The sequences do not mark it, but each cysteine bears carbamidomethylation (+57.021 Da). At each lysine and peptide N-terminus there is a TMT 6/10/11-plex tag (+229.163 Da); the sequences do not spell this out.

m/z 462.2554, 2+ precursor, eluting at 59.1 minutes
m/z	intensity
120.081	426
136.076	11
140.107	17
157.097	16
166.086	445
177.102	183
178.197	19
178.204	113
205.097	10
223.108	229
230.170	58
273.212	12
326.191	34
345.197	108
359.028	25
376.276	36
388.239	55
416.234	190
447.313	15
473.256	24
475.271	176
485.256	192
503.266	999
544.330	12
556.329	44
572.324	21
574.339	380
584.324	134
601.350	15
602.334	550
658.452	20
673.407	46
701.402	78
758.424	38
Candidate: DASVVGF - very strong, 99%
Monoisotopic mass: 922.4963 Da
Share of listed intensity explained: 87%
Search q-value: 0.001
From protein: Protein disulfide-isomerase A3 (Pdia3, P27773)
Position in protein: 153-159
Protein's organism: Mus musculus
Fragment annotation:
m/z 166.09: y1
m/z 223.11: y2
m/z 345.20: b1
m/z 416.23: b2
m/z 503.27: b3
m/z 602.33: b4
m/z 701.40: b5
m/z 758.42: b6
m/z 205.10: y2-H2O
m/z 485.26: b3-H2O
m/z 584.32: b4-H2O
m/z 388.24: a2
m/z 475.27: a3
m/z 574.34: a4
m/z 673.41: a5
m/z 157.10: internal-VG
m/z 120.08: immonium F
m/z 230.17: tag ion

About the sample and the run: The sample derives from Mus musculus. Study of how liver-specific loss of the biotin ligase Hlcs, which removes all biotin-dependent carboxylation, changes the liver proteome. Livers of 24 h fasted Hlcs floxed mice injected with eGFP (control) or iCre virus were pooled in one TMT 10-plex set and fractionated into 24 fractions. The sample: run type: fraction series; material: liver; genotype: Hlcs floxed; time: 24 h fasted; tmt mix: eGFP-injected control and iCre-injected Hlcs liver knockout; fraction: 17. Digestion enzyme: trypsin. Peptides were fragmented with HCD and the spectra were recorded on Orbitrap Fusion Lumos.